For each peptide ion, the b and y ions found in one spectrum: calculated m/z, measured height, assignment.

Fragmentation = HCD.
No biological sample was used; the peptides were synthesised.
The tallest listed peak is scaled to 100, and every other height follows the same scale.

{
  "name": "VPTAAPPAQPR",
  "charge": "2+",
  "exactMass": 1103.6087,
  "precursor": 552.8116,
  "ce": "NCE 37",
  "mass_to_charge": [197.128,272.172,284.664,298.176,333.190,369.213,440.250,471.267,503.277,568.320,665.373,736.410,807.447,908.495,1005.548],
  "height": [9,5,3,4,22,6,4,2,2,15,100,24,28,32,5],
  "assignment": ["b2","y2","y5++","b3","y6++","b4","b5","y4","y10++","y5","y6","y7","y8","y9","y10"]
}

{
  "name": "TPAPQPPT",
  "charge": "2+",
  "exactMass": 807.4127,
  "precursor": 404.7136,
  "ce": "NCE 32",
  "mass_to_charge": [120.066,199.108,217.118,270.145,314.171,367.198,442.230,495.256,592.309],
  "height": [20,34,85,30,100,19,21,84,11],
  "assignment": ["y1","b2","y2","b3","y3","b4","y4","b5","b6"]
}

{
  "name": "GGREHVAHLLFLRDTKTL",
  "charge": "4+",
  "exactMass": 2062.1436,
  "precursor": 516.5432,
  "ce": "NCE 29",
  "mass_to_charge": [132.102,233.150,269.130,318.664,354.183,407.252,422.712,452.938,476.617,479.254,534.627,535.796,537.253,553.832,609.331,610.374,611.008,636.321,644.690,650.374,678.904,707.358,714.422,801.437],
  "height": [100,20,20,20,40,40,60,20,20,50,10,20,40,10,20,30,70,20,40,30,30,30,20,10],
  "assignment": ["y1","y2","b5++","b6++","b7++","y10+++","b8++","y11+++","y12+++","b9++","b14+++","b10++","b5","y9++","b11++","y10++","b16+++","b6","b17+++","y16+++","y11++","b7","y12++","b14++"]
}

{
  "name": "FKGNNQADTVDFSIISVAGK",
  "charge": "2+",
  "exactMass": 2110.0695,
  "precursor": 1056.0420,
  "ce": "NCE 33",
  "mass_to_charge": [147.113,204.134,275.171,276.171,374.240,447.235,461.272,561.278,574.356,669.310,687.440,689.337,712.826,760.374,774.472,875.401,921.540,976.448,982.989,1036.567,1075.517,1190.544,1236.683,1351.710],
  "height": [25,62,97,43,35,6,100,16,36,4,12,11,4,20,18,16,11,6,14,16,17,20,5,11],
  "assignment": ["y1","y2","y3","b2","y4","b4","y5","b5","y6","b12++","y7","b6","b13++","b7","y8","b8","y9","b9","b19++","y10","b10","b11","y12","y13"]
}

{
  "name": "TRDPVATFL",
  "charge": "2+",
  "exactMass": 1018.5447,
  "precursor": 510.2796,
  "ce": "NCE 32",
  "mass_to_charge": [132.102,235.622,258.156,279.170,285.156,320.674,371.198,373.183,380.218,470.236,569.304,640.341,741.389,888.457],
  "height": [28,1,5,69,2,2,8,26,3,9,43,67,100,28],
  "assignment": ["y1","b4++","b2","y2","b5++","b6++","b7++","b3","y3","b4","b5","b6","b7","b8"]
}

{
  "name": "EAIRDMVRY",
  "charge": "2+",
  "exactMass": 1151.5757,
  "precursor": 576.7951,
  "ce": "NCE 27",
  "mass_to_charge": [182.081,201.087,338.182,420.213,437.251,470.272,476.755,486.258,512.274,568.291,585.299,683.318,716.340,815.408],
  "height": [14,6,6,3,4,6,3,51,46,100,30,15,5,9],
  "assignment": ["y1","b2","y2","y6++","y3","b4","y7++","b8++","y8++","y4","b5","y5","b6","b7"]
}

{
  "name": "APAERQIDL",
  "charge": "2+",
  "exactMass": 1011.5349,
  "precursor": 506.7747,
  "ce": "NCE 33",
  "mass_to_charge": [132.102,169.097,240.134,247.129,327.172,369.177,383.714,441.227,471.256,525.278,644.373,653.337,766.421,773.415,844.452,881.448,941.505],
  "height": [15,31,4,24,7,1,2,11,83,5,13,15,12,29,100,16,21],
  "assignment": ["y1","b2","b3","y2","b6++","b4","b7++","b8++","y8++","b5","y5","b6","b7","y6","y7","b8","y8"]
}

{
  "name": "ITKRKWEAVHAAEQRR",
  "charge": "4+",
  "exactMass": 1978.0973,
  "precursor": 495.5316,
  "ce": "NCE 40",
  "mass_to_charge": [175.119,215.139,230.143,250.171,289.823,322.846,330.183,365.701,407.258,434.231,459.279,471.780,483.765,494.264,507.298,519.284,546.297,556.832,583.805,588.321,588.996,602.336,622.678,625.362,659.358,676.845,730.395,740.892,867.454],
  "height": [50,4,24,1,9,2,4,13,3,36,5,2,12,2,4,29,10,2,14,5,32,4,100,2,6,8,8,10,3],
  "assignment": ["y1","b2","y3++","b4++","y7+++","y8+++","y5++","y6++","b6++","y7++","y3","b7++","y8++","y12+++","b8++","y9++","y13+++","b9++","y10++","y4","y14+++","b15+++","y15+++","b10++","y5","y11++","y6","y12++","y7"]
}

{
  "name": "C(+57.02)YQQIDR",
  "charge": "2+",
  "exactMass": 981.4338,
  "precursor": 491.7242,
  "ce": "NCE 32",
  "mass_to_charge": [175.119,290.146,324.101,330.177,403.230,411.709,452.160,531.289,580.218,659.347,822.410],
  "height": [40,23,19,3,26,2,13,54,2,100,23],
  "assignment": ["y1","y2","b2","y5++","y3","y6++","b3","y4","b4","y5","y6"]
}

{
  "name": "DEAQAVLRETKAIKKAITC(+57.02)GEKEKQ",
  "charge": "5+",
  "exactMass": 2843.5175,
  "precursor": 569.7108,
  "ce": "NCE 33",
  "mass_to_charge": [147.076,245.077,266.658,275.171,316.114,359.690,404.214,431.227,439.705,473.926,490.229,506.757,532.309,535.299,546.771,582.290,611.680,646.337,661.352,710.385,718.373,744.423,766.927,777.436,801.125,802.445,843.811,878.404,979.451,1163.573],
  "height": [100,85,2,11,9,2,4,2,5,2,7,1,5,8,4,6,5,14,5,9,7,4,3,6,21,7,2,5,4,2],
  "assignment": ["y1","b2","y4++","y2","b3","y6++","y3","y11+++","y7++","y12+++","y8++","b9++","y4","y14+++","y9++","y10++","y16+++","y11++","y5","y12++","y6","y19+++","y13++","b14++","y21+++","y14++","y22+++","y7","y8","y10"]
}

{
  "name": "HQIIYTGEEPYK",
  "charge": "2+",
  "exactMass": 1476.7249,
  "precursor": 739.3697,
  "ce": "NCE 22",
  "mass_to_charge": [266.125,379.209,986.447,1099.531,1212.615],
  "height": [75,25,25,50,100],
  "assignment": ["b2","b3","y8","y9","y10"]
}

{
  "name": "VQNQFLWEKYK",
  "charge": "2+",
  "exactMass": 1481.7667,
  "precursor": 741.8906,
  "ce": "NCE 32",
  "mass_to_charge": [147.113,228.134,310.176,342.177,438.271,470.236,507.276,567.314,571.306,617.304,628.327,692.356,730.388,753.393,866.477,916.468,1013.545,1045.510,1141.604,1255.647,1336.668,1383.706],
  "height": [22,100,51,19,45,13,1,39,2,9,16,15,4,62,42,2,43,2,13,61,2,2],
  "assignment": ["y1","b2","y2","b3","y3","b4","y7++","y4","y8++","b5","y9++","y10++","b6","y5","y6","b7","y7","b8","y8","y9","b10","y10"]
}

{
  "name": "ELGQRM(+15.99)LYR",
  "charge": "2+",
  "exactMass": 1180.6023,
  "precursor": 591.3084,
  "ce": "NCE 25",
  "mass_to_charge": [175.119,243.134,338.182,451.266,470.245,504.253,526.787,598.302,844.435,1007.498],
  "height": [38,7,7,5,5,2,100,7,7,19],
  "assignment": ["y1","b2","y2","y3","y7++","b8++","y8++","y4","b7","b8"]
}